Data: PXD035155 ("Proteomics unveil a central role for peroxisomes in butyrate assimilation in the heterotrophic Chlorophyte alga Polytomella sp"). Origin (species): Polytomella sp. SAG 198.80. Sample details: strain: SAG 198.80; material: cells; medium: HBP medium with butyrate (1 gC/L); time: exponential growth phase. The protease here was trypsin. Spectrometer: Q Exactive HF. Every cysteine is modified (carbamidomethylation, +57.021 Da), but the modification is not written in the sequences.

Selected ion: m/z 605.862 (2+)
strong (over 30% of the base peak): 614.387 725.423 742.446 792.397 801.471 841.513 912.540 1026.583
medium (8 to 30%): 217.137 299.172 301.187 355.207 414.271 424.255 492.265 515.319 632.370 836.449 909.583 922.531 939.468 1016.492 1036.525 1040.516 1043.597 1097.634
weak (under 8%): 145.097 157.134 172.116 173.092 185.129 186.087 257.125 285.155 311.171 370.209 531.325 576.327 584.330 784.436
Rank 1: LANAVQVTLGPK (confidence 0.99)
Mods: none; Calculated mass: 1209.7081 Da; Intensity explained: 52%; Precursor neutral mass: 1209.709 Da; Stretches of unproven order: G10-K12
Fragment assignments:
301.19: y3 +GPK
414.27: y4 +L
515.32: y5 +T
614.39: y6 +V
742.45: y7 +Q
841.51: y8 +V
1097.63: y11 +ANA
185.13: b2 +LA
299.17: b3 +N
370.21: b4 +A
725.42: y7-NH3
157.13: a2
186.09: internal AN
257.13: internal ANA
285.16: internal NAV
Another precursor seems to contribute: TATFCTGVLSR, charge 2, m/z 606.81; its peaks: b2 173.09, y5 531.33, y6 632.37, y8 939.47, y9 1040.52